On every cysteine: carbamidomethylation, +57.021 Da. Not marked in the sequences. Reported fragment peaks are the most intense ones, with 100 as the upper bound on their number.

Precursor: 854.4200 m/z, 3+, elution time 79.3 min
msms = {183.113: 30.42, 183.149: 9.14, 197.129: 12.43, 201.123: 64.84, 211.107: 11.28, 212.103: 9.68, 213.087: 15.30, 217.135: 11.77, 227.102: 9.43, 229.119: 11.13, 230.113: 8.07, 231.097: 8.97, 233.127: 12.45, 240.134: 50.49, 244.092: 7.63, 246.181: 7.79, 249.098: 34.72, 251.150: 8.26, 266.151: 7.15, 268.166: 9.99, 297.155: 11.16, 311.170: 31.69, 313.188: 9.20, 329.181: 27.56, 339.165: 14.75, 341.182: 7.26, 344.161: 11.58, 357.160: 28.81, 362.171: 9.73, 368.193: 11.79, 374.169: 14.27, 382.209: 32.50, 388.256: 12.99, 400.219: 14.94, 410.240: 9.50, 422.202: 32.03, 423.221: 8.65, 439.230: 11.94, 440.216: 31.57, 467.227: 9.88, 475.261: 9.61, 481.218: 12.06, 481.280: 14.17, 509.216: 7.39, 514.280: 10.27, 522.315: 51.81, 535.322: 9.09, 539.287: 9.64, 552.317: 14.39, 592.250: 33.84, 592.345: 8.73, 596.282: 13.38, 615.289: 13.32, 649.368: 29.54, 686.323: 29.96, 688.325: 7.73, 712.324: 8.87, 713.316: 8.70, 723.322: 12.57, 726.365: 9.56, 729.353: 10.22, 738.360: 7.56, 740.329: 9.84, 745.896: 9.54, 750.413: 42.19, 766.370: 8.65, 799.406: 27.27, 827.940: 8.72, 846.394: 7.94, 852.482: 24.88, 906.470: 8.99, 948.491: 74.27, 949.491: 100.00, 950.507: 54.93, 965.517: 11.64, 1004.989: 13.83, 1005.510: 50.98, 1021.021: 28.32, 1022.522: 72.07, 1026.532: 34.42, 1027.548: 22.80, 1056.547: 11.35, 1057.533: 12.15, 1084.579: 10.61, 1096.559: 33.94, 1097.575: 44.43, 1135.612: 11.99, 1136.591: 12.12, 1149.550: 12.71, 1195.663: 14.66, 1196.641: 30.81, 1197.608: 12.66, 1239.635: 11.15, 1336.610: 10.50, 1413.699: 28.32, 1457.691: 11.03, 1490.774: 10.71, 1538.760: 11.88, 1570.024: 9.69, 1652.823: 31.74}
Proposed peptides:
1. EVQTVSEHIQNCLGSQTGGFAGIK selected as M+1 85%
Mods: only the fixed ones | Chemical formula: C108H174N32O38S | Calculated mass: 2559.2388 Da | Protein match: Midasin (MDN1, Q9NU22) | Protein positions: 2773-2796 | Precursor neutral mass: 2560.238 Da (M+1 peak) | Stretches of unproven order: E1-V2, Q3-C12, G14-Q16, A21-K24
Ion assignments: y4 (388.26), y5 (535.32), y5^2 (268.17), y6 (592.35), y7 (649.37), y8 (750.41), y11 (1022.52), y12 (1135.61), b2 (229.12), b2-H2O (211.11), b3-H2O (339.17), b4-H2O (440.22), b5-H2O (539.29), b9-H2O (1005.51), a2 (201.12), a3 (329.18), GSQT internal (374.17), SEHI internal (467.23)

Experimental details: Organism(s): Homo sapiens. Experimental condition: material: cultured cells; fraction: HILIC fraction 14. The digestion used trypsin. Fragmentation method: HCD.